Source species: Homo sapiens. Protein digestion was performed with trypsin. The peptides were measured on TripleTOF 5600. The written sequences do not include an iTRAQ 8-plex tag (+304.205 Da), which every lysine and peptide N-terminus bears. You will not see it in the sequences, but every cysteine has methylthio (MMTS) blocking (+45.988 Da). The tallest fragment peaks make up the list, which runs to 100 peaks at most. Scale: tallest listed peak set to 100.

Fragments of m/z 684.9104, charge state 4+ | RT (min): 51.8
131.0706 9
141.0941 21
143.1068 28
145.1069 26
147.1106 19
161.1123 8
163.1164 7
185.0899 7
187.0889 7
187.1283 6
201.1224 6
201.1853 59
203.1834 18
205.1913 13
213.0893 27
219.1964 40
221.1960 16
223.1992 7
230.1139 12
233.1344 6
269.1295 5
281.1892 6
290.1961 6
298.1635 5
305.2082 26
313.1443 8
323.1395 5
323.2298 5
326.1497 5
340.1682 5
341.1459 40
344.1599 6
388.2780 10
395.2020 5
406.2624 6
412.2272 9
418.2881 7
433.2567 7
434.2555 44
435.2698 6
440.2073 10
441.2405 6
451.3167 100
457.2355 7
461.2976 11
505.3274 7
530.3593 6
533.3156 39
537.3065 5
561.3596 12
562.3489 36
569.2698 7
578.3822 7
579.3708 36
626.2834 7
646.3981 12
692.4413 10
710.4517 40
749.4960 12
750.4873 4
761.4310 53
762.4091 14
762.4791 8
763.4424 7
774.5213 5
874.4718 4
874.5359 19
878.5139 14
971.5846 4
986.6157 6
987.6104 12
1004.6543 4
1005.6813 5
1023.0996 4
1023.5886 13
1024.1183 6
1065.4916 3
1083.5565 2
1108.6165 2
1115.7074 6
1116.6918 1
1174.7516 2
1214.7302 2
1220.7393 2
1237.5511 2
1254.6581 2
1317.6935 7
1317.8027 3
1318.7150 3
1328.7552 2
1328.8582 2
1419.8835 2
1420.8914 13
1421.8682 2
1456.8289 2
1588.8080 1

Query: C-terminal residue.
Lysine (K).

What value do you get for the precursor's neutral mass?
2735.612 Da. Working: subtract the proton mass 1.00728 from the m/z, then multiply by 4.

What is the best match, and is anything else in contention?
EVIDLLKPDQVEGIQK, 99%

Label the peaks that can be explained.
y1+	451.3167
b4+	761.4310
b1+	434.2555
b7++	710.4517
internal PDQ	341.1459
b2+	533.3156
y2+	579.3708
y2-NH3+	562.3489
b5+	874.5359
y5+	878.5139
b3+	646.3981
y2-H2O+	561.3596
y4+	749.4960
b6+	987.6104
a2+	505.3274
y2++	290.1961
a1+	406.2624
b13++	1023.0996
b7+	1419.8835

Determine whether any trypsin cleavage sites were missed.
Missed sites: 0.